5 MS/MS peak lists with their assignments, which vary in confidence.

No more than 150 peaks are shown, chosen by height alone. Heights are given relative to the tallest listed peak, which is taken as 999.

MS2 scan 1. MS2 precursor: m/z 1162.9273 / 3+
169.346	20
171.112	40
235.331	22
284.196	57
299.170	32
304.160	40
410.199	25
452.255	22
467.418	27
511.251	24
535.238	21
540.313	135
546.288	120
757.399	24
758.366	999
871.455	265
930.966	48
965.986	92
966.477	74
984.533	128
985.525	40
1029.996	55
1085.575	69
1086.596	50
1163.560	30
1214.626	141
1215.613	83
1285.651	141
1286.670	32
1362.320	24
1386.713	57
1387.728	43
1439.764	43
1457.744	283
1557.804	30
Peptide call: AVIANAPSSDAHVQQLEQAVATAETLIPDLEER - fairly high
Calculated mass: 3485.7638 Da
Share of listed intensity explained: 82%
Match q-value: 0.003
Protein match: Nuclear anchorage protein 1 (anc-1, Q9N4M4)
Measured neutral mass: 3485.760 Da
Assigned peaks:
304.160 y2
546.288 y4
758.366 y6
871.455 y7
984.533 y8
1085.575 y9
1214.626 y10
1285.651 y11
1386.713 y12
1457.744 y13
171.112 b2
284.196 b3
540.313 b6
965.986 b19^2+
452.255 b5-17
1215.613 b13-18
299.170 internal-IAN
1387.728 y12 13C

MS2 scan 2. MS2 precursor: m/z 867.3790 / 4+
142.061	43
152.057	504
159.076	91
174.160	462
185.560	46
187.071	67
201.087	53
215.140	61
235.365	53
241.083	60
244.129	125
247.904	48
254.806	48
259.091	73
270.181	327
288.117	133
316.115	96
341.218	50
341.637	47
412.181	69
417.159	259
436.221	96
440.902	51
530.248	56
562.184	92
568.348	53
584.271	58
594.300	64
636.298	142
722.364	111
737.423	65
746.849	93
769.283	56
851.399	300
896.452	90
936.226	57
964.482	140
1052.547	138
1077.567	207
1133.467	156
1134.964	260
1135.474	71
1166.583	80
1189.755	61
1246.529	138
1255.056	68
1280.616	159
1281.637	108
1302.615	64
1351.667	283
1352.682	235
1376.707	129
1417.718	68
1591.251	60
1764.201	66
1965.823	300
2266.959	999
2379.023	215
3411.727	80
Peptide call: AATGEEISAEELGGADLHC[+57.0215]GESGVTDYYAHNDK - low
Measured neutral mass: 3465.487 Da
Assigned peaks:
584.271 y5
1965.823 y17
1133.467 y21^2+
2379.023 y22
244.129 b3
412.181 b5-18

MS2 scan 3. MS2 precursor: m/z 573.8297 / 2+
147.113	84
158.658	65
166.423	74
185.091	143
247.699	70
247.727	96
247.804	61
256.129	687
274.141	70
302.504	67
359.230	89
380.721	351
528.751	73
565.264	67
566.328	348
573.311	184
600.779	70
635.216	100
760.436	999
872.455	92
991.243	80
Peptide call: TTAIPPPPQPK - medium
Measured neutral mass: 1145.645 Da
Assigned peaks:
147.113 y1
566.328 y5
760.436 y7
380.721 y7^2+
274.141 b3
185.091 b2-18
256.129 b3-18

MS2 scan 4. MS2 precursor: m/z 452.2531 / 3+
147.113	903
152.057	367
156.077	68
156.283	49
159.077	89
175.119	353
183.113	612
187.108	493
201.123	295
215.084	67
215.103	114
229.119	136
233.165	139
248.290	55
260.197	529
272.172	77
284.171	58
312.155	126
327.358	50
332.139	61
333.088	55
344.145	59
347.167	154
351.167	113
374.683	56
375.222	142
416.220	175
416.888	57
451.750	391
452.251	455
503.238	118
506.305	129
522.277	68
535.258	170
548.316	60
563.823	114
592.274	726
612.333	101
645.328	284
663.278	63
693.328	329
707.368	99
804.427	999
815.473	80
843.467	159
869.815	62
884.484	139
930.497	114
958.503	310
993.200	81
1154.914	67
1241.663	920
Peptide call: LDDLVRPYVHK - low
Measured neutral mass: 1353.737 Da
Assigned peaks:
147.113 y1
284.171 y2
506.305 y8^2+
563.823 y9^2+
1241.663 y10
229.119 b2
344.145 b3
612.333 y10-18^2+
201.123 a2
452.251 parent^3+

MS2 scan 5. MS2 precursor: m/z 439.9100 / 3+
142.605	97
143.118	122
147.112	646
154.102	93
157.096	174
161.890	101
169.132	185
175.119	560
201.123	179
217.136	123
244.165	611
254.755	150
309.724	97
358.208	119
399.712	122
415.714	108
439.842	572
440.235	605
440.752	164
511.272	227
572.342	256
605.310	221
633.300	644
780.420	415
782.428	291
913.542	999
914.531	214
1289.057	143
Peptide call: FREAELTLNPK - fairly high
Calculated mass: 1316.7089 Da
Share of listed intensity explained: 28%
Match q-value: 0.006
Protein match: Endoribonuclease dcr-1 (dcr-1, P34529)
Measured neutral mass: 1316.708 Da
Assigned peaks:
147.112 y1
244.165 y2
358.208 y3
572.342 y5
633.300 b5

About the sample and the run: Sample organism: Caenorhabditis elegans. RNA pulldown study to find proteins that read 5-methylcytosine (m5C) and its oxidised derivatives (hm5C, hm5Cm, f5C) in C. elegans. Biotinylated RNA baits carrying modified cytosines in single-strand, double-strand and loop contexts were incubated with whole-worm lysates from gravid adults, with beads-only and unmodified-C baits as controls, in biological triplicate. Digested with trypsin. The instrument in this experiment was Q Exactive. Peaks come from MaxQuant's processed lists, in which most multiply charged fragments are given as 1+.